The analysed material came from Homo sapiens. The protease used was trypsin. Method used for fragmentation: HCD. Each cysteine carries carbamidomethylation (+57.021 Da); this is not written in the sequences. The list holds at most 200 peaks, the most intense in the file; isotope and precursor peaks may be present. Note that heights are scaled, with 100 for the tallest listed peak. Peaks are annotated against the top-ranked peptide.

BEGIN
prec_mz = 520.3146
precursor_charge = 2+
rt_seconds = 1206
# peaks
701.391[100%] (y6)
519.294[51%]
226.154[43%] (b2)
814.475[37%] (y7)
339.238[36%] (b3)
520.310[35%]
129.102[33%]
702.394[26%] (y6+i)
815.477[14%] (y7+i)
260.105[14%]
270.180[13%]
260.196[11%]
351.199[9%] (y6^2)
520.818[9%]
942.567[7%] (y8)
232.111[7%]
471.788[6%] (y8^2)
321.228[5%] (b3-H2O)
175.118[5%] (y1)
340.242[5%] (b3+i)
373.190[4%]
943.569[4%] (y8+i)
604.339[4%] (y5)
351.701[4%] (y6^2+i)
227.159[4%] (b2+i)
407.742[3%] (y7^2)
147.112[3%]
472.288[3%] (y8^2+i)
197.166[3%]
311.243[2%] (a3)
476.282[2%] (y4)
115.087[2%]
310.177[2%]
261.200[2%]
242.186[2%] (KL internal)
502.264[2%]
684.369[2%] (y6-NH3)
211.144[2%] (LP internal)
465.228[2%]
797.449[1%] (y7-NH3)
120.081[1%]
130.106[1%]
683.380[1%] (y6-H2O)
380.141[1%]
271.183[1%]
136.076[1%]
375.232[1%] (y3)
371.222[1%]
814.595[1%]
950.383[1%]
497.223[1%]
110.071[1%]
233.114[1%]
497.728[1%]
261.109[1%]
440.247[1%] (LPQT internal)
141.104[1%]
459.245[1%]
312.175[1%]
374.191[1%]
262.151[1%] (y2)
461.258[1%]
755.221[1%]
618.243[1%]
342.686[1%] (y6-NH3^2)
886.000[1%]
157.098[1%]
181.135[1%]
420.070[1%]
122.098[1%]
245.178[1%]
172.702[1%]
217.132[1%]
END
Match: PKLPQTLSR (prob. 0.99)
Formula: C46H82N14O13; Calculated mass: 1038.6186 Da; Bond coverage: 8 of 8; Source protein: Anterior gradient protein 2 homolog (AGR2, O95994); Residues: 38-46; Protein's organism: Homo sapiens